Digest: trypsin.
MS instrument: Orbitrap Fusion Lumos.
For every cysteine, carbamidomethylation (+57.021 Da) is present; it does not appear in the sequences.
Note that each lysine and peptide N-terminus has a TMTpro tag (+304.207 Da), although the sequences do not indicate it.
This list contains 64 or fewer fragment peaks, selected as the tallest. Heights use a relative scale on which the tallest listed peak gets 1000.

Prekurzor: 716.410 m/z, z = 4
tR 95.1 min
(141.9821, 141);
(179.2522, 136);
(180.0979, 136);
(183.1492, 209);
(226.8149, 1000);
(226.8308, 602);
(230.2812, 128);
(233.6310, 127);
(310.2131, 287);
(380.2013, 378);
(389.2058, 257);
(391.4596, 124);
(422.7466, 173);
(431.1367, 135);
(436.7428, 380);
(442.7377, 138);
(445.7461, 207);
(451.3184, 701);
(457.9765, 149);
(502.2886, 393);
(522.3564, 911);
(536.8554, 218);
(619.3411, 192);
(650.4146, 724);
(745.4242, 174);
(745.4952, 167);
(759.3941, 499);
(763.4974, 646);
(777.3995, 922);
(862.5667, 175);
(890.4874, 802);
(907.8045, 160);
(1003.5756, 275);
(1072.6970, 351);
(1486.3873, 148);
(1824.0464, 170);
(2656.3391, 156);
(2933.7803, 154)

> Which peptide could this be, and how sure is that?
ANEGTLLLDEIGEMPLVLQAK (confidence 0.99)

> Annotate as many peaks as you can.
  451.3184 y1
  522.3564 y2
  650.4146 y3
  763.4974 y4
  862.5667 y5
  1072.6970 y7
  536.8554 y7^2+
  619.3411 b3
  777.3995 b5
  890.4874 b6
  1003.5756 b7
  759.3941 b5-18
  310.2131 int(PLV)

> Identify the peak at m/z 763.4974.
m/z 763.4974 is labelled y4, which refers to the last 4 residues (LQAK), charge 1+.